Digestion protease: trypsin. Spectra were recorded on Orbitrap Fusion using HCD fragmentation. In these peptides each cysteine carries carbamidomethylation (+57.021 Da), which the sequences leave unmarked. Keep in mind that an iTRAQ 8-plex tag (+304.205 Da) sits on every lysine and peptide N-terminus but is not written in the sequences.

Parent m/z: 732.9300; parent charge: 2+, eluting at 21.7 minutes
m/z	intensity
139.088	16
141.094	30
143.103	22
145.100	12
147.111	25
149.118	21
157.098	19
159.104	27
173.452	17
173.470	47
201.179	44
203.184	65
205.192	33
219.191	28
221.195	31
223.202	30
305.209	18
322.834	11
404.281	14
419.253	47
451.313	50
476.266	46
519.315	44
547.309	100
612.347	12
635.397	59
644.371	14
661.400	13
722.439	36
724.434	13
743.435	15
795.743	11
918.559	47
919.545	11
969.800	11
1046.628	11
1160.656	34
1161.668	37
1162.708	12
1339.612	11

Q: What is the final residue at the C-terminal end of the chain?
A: Lysine, written K.

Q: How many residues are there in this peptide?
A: Residues: 9.

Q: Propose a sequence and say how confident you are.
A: NGAPVSPSK
ID confidence: 99%

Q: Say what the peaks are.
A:
547.309: b3+
635.397: y3+
451.313: y1+
918.559: y6+
419.253: b1+
519.315: a3+
722.439: y4+
743.435: b5+
644.371: b4+
724.434: prec-NH3++
1046.628: y8+

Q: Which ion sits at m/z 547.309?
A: The peak at m/z 547.309 is b3+: the first 3 residues (NGA), charge 1+.

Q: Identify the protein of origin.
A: Myomesin-1 (MYOM1, A0A480KXA1), residues 414 to 422; the same sequence is also encoded elsewhere (other genes: 2).